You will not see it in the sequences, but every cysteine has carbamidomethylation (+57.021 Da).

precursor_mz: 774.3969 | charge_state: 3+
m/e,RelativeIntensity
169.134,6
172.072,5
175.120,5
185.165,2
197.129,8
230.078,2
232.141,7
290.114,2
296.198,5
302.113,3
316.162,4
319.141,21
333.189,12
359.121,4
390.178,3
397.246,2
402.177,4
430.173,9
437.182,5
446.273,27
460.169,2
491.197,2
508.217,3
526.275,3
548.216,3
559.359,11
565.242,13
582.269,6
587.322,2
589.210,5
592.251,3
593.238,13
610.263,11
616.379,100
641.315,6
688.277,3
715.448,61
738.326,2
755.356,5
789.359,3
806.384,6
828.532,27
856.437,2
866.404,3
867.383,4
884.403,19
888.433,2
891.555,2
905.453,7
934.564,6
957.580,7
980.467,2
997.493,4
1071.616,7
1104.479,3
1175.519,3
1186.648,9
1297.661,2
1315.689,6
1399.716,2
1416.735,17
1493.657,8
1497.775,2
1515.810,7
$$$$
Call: NGFAGYPVVTEDNELVGIITGR
Assignment confidence: almost certain
Also possible: none in contention
Precursor mass error: -0.5 ppm; Bond coverage: 18 of 21; Protein's organism: Enterobacter cloacae; Neutral mass: 2320.169 Da; Order not shown by the fragments: N1-G2, G5-Y6, P7-V8
Peaks accounted for:
169.13,int(PV-CO)
172.07,b2
175.12,y1
197.13,int(PV)
230.08,int(DN)
232.14,y2
296.20,int(PVV)
302.11,b3-NH3
316.16,y3-NH3
319.14,b3
333.19,y3
359.12,int(EDN)
390.18,b4
397.25,int(PVVT)
430.17,b5-NH3
446.27,y4
460.17,int(TEDN)
559.36,y5
582.27,a6
592.25,b6-H2O
593.24,b6-NH3
610.26,b6
616.38,y6
641.32,int(PVVTED)
715.45,y7
789.36,b8-NH3
806.38,b8
828.53,y8
888.43,b9-NH3
905.45,b9
957.58,y9
1071.62,y10
1186.65,y11
1315.69,y12
1399.72,y13-NH3
1416.74,y13
1493.66,b14
1515.81,y14

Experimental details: The material is from Enterobacter cloacae. Recorded for this sample: strain: ATCC 23355; material: cell lysate; extract: streptavidin enrichment of click-labelled proteins. The digesting enzyme was trypsin. The data come from Q Exactive Plus. The peak lists were processed by MaxQuant, which moves fragments of known charge to their 1+ m/z.